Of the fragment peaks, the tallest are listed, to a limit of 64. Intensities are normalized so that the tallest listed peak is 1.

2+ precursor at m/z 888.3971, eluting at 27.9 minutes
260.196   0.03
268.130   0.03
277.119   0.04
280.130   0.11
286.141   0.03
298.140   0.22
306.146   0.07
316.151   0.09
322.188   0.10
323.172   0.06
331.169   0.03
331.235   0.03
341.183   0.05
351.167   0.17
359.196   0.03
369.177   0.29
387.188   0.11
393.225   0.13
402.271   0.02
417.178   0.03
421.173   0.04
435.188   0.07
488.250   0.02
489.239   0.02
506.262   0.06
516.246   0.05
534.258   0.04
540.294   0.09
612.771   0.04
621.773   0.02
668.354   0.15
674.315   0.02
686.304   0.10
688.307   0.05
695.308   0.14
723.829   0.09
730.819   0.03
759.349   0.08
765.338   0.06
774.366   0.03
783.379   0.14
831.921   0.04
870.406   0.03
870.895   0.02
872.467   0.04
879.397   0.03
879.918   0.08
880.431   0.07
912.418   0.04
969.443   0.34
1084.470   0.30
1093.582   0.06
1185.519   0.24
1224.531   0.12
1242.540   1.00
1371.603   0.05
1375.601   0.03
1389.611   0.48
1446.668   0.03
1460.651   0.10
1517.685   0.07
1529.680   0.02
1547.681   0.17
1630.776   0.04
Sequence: EVSAFGTDGEDQFAFR
How sure: very strong, 99%
Close rivals: -
PTMs: none; Chemical formula: C78H110N20O28; Share of listed intensity explained: 76%; Protein: Polyketide synthase type I (MXAN_4529, Q1D3S6); Organism: Myxococcus xanthus; Stretches of unproven order: E1-V2, F15-R16
What each peak is: 298.140: b3-18 | 306.146: int SAF | 316.151: b3 | 322.188: y2 | 369.177: b4-18 | 387.188: b4 | 393.225: y3 | 421.173: int FGTD | 506.262: a5 | 516.246: b5-18 | 534.258: b5 | 540.294: y4 | 612.771: y11-18^2 | 621.773: y11^2 | 668.354: y5 | 674.315: b7-18 | 686.304: y12-18^2 | 695.308: y12^2 | 765.338: y14-18^2 | 783.379: y6 | 879.397: p-18^2 | 912.418: y7 | 969.443: y8 | 1084.470: y9 | 1185.519: y10 | 1224.531: y11-18 | 1242.540: y11 | 1371.603: y12-18 | 1389.611: y12 | 1460.651: y13 | 1529.680: y14-18 | 1547.681: y14

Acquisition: Taxonomy: Myxococcus xanthus DK 1622. The sample: strain: DK1622 background; material: cells. Protease for the digest: trypsin. Spectra from Orbitrap Exploris 480, fragmentation method HCD.